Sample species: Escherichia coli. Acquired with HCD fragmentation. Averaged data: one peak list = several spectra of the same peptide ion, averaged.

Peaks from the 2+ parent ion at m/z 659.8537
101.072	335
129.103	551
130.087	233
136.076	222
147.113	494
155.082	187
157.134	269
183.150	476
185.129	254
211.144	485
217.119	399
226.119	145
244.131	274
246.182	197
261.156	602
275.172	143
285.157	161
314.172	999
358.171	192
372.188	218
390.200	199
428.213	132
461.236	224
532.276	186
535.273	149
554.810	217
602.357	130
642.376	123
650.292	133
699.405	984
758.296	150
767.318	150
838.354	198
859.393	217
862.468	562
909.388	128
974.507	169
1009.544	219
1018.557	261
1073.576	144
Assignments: [(147.113, "y1 +K"), (246.182, "y2 +V"), (602.357, "y6"), (699.405, "y7 +P"), (862.468, "y8 +Y"), (1018.557, "y10 +GV"), (358.171, "b4"), (129.103, "y1-H2O"), (130.087, "y1-NH3"), (155.082, "b2-H2O"), (285.157, "internal-QGV"), (101.072, "imm Q"), (136.076, "imm Y")]
Potential peptides:
1) ATQGVYPPASTVK | 0.99
Cleavages seen: 7 of 12; From protein: Peptidoglycan D,D-transpeptidase MrdA (mrdA, P0AD65); Protein positions: 321-333; Taxon: Escherichia coli; Order not shown by the fragments: A1-Q3, P8-T11